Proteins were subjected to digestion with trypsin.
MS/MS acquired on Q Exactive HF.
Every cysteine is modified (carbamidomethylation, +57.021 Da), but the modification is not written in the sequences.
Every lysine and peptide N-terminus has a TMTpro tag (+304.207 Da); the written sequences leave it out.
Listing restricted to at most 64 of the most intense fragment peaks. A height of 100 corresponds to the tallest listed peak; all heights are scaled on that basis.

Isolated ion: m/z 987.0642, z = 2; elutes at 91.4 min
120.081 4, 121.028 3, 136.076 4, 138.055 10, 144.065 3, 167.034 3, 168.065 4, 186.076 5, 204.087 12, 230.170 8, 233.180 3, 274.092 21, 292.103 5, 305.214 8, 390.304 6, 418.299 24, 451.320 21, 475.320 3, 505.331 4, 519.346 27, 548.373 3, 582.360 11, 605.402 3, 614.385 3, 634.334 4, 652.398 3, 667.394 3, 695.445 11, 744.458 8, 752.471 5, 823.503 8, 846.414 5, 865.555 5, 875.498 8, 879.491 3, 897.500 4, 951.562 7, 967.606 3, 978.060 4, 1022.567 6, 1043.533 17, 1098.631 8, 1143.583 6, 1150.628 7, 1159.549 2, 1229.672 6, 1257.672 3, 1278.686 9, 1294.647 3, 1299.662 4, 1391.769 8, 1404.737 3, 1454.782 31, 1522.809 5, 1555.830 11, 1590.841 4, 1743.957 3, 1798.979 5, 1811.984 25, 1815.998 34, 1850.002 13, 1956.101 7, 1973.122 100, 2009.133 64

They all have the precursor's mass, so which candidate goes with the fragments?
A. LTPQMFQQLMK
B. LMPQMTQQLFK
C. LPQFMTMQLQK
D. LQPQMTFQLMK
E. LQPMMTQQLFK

Candidate A. Count of matched b and y ions: 18 for A, 5 for B, 6 for C, 10 for D and 5 for E.

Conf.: very high, 99%
Peak labels:
y1: 451.32
y2: 582.36
y3: 695.45
y4: 823.50
y5: 951.56
y6: 1098.63
y7: 1229.67
y9: 1454.78
y10: 1555.83
b1: 418.30
b2: 519.35
b4: 744.46
b5: 875.50
b6: 1022.57
b7: 1150.63
b8: 1278.69
b9: 1391.77
b10: 1522.81
a1: 390.30
p-H2O^2: 978.06
p: 1973.12
imm. F: 120.08
cleaved tag: 305.21